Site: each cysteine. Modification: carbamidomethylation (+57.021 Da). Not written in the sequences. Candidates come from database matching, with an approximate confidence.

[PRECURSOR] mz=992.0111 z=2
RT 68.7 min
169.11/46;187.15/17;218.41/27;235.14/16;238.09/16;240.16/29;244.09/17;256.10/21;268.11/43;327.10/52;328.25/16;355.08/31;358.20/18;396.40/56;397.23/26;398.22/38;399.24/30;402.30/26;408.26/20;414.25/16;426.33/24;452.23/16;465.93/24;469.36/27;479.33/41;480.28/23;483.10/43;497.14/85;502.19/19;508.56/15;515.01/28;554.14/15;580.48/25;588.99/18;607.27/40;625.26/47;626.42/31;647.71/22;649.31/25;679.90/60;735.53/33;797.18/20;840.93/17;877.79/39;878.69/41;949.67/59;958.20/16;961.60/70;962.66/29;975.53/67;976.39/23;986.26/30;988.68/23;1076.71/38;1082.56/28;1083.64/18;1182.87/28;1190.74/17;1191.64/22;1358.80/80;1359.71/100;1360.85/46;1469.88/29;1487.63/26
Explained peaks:
218.41	y2 +AK
402.30	y4 +AL
961.60	y9
1076.71	y10 +D
1190.74	y11 +N
1358.80	y13 +PA
679.90	y13++
877.79	y17++
327.10	b4
398.22	b5 +A
497.14	b6 +V
625.26	b7 +Q
479.33	b6-H2O
607.27	b7-H2O
469.36	a6
962.66	y9 isotope
Best hit: AASPAVQPANDPTDFVALAK (99%)
PTMs: none
Molecular formula: C88H139N23O29
Monoisotopic mass: 1982.0109 Da
Mass error: -1.6 ppm
Explained intensity: 34%
Backbone bonds with an ion: 10 of 19
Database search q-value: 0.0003

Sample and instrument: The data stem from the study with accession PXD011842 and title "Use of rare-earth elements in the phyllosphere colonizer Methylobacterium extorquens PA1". The biological source of the sample is Methylorubrum extorquens PA1. Conditions of this sample: strain: PA1; material: bacterial cells. Cleaved with trypsin. Recorded with HCD fragmentation (instrument: Orbitrap Fusion). MS2 resolution: low (0.5 m/z tolerance).